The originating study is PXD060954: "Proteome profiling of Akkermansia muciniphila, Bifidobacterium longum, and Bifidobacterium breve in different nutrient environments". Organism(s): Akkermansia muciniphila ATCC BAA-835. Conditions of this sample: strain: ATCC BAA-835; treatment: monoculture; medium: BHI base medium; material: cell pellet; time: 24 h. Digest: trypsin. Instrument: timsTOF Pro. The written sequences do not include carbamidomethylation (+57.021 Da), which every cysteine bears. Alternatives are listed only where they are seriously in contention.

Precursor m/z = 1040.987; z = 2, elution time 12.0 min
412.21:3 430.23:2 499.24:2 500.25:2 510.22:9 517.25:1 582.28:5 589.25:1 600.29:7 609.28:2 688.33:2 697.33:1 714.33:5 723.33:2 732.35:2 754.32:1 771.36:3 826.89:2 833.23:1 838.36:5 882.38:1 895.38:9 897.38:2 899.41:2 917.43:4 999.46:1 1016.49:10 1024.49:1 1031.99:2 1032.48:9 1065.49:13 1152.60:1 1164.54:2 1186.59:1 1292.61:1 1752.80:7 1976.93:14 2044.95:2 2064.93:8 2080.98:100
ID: GATVTSTNGQVGIGDNVSM(+15.99)EK
Confidence: 99%
Modifications: oxidation on M19
Explained intensity: 82%
Cleavages seen: 12 of 20
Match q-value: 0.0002
Protein: Outer membrane autotransporter barrel domain protein (Amuc_0687, B2UPY9)
Location: 146-166
Measured neutral mass: 2079.959 Da
Order not fixed by the main ion series: G1-V4, T7-N8, G12-I13, S18-K21
Fragment matches:
- 412.21: b5-H2O+
- 430.23: b5+
- 499.24: b6-H2O+
- 510.22: y4+
- 517.25: b6+
- 600.29: b7-H2O+
- 609.28: y5+
- 714.33: b8-H2O+
- 723.33: y6+
- 732.35: b8+
- 771.36: b9-H2O+
- 838.36: y7+
- 895.38: y8+
- 899.41: b10-H2O+
- 917.43: b10+
- 999.46: b11-NH3+
- 1016.49: b11+
- 1031.99: precursor-H2O++
- 1032.48: precursor-NH3++
- 1065.49: y10+
- 1164.54: y11+
- 1186.59: b13+
- 1292.61: y12+
- 1752.80: y17+
- 2080.98: precursor+